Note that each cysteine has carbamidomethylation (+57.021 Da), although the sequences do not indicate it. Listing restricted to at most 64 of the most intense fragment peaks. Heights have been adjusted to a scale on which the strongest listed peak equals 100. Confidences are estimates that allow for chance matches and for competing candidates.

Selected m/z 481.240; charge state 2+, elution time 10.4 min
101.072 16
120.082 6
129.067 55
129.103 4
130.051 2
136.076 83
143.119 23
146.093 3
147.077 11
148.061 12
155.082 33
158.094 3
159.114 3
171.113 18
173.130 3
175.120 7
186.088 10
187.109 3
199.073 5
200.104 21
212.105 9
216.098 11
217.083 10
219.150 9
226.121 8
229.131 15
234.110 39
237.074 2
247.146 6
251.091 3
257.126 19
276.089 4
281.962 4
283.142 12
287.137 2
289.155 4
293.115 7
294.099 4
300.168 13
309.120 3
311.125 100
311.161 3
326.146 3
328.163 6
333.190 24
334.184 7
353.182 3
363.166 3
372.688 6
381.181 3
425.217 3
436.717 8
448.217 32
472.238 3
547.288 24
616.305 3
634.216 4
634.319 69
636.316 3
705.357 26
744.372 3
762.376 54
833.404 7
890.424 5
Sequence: AGAGASVDSAR - 99%
Modifications: none
Calculated monoisotopic mass: 960.4625 Da
Explained intensity: 48%
Backbone bonds with an ion: 8 of 10
Order not shown by the fragments: A1-G2, S9-A10
Identified fragments:
101.072 16 a2
120.082 6 ?
129.067 55 b2
129.103 4 ?
130.051 2 ?
136.076 83 ?
143.119 23 ?
146.093 3 ?
147.077 11 ?
148.061 12 ?
155.082 33 ?
158.094 3 y1-NH3
159.114 3 int. SV-CO
171.113 18 ?
173.130 3 ?
175.120 7 y1
186.088 10 int. GAG
187.109 3 int. SV
199.073 5 ?
200.104 21 b3
212.105 9 ?
216.098 11 int. GAS
217.083 10 ?
219.150 9 ?
226.121 8 ?
229.131 15 y2-NH3
234.110 39 ?
237.074 2 ?
247.146 6 ?
251.091 3 ?
257.126 19 b4
276.089 4 ?
281.962 4 ?
283.142 12 ?
287.137 2 int. AGAS
289.155 4 ?
293.115 7 ?
294.099 4 ?
300.168 13 a5
309.120 3 ?
311.125 100 ?
311.161 3 ?
326.146 3 ?
328.163 6 b5
333.190 24 y3
334.184 7 ?
353.182 3 y7++
363.166 3 ?
372.688 6 y8-H2O++
381.181 3 ?
425.217 3 ?
436.717 8 y10-H2O++
448.217 32 y4
472.238 3 prec-H2O++
547.288 24 y5
616.305 3 y6-H2O
634.216 4 ?
634.319 69 y6
636.316 3 ?
705.357 26 y7
744.372 3 y8-H2O
762.376 54 y8
833.404 7 ?
890.424 5 ?

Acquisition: Source organism: Marchantia polymorpha. The protein sample was treated with trypsin for digestion. Fragmentation: HCD; instrument: Q Exactive.